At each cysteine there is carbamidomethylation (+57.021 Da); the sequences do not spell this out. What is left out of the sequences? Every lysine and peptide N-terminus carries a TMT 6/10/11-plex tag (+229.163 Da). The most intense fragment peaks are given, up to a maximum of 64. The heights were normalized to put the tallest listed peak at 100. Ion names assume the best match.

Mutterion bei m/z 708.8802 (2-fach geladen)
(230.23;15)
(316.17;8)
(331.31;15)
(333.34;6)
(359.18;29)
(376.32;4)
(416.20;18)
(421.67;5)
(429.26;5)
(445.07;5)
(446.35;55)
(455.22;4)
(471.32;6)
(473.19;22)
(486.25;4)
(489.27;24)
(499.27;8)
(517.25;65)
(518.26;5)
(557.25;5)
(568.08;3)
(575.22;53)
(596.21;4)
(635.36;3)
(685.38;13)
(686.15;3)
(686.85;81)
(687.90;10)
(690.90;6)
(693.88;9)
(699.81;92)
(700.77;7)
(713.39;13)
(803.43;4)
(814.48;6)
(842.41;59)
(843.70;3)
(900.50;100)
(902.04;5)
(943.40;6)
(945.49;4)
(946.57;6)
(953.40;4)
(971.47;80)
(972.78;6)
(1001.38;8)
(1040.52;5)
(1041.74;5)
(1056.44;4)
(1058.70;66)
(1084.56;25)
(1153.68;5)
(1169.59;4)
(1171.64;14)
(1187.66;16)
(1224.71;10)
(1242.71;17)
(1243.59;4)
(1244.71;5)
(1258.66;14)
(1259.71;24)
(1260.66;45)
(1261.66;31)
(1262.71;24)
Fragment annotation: 446.35 y4, 575.22 y5, 803.43 y7, 900.50 y8, 1001.38 y9, 1058.70 y10, 359.18 b1, 416.20 b2, 517.25 b3, 713.39 b5, 842.41 b6, 971.47 b7, 1084.56 b8, 1171.64 b9, 1242.71 b10, 316.17 y3-NH3, 429.26 y4-NH3, 557.25 y5-H2O, 1040.52 y10-H2O, 499.27 b3-H2O, 596.21 b4-H2O, 953.40 b7-H2O, 1153.68 b9-H2O, 1224.71 b10-H2O, 331.31 a1, 489.27 a3, 685.38 a5, 814.48 a6, 699.81 precursor-H2O++, 518.26 b3 isotope, 1243.59 b10 isotope
Potential peptides:
1) EGTPVEEISAR - 99%
Elemental formula: C57[13C]4H102N15[15N]O22 | Precursor error: -0.0 ppm | Organism: Paratrimastix pyriformis | Neutral mass: 1415.746 Da

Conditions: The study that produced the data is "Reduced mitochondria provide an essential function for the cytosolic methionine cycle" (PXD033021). Organism(s): Paratrimastix pyriformis. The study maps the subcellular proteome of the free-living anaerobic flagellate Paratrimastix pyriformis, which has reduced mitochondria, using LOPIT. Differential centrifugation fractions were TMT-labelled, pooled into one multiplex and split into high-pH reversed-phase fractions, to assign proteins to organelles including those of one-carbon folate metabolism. Sample details: material: cells; tmt channels: differential centrifugation subcellular fractions (LOPIT). The enzyme used for digestion was trypsin. Instrument = Orbitrap Fusion; fragmentation = CID. Fragment m/z values are accurate only to about 0.5.